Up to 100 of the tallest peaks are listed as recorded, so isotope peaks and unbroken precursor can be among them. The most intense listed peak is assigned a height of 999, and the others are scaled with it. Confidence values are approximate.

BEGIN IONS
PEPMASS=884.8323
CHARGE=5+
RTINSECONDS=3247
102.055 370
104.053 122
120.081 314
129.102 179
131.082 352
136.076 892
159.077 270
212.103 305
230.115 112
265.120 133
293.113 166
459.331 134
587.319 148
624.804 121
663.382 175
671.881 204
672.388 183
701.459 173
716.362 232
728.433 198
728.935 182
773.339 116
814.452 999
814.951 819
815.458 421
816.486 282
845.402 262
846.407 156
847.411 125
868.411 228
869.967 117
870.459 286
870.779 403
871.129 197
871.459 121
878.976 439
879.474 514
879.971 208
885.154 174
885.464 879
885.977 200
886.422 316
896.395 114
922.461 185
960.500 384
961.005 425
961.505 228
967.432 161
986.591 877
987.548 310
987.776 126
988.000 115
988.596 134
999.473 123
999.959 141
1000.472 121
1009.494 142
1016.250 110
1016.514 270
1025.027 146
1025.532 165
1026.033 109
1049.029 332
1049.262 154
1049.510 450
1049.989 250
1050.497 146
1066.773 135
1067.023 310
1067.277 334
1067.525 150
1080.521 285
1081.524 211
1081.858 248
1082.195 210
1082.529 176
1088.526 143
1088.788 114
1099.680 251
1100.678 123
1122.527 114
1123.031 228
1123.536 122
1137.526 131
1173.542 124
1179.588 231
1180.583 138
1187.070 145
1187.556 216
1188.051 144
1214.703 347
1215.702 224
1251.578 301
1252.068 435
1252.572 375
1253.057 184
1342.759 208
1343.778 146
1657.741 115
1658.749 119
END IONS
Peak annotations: none
Interpretation: unknown
Observed mass: 4419.125 Da

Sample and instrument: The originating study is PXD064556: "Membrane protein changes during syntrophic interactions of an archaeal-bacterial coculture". Species listed for the study: Nitratidesulfovibrio vulgaris str. Hildenborough and Methanococcus maripaludis S2. The peptides come from proteins digested with trypsin. Instrument: Orbitrap Exploris 480 (fragmentation by HCD).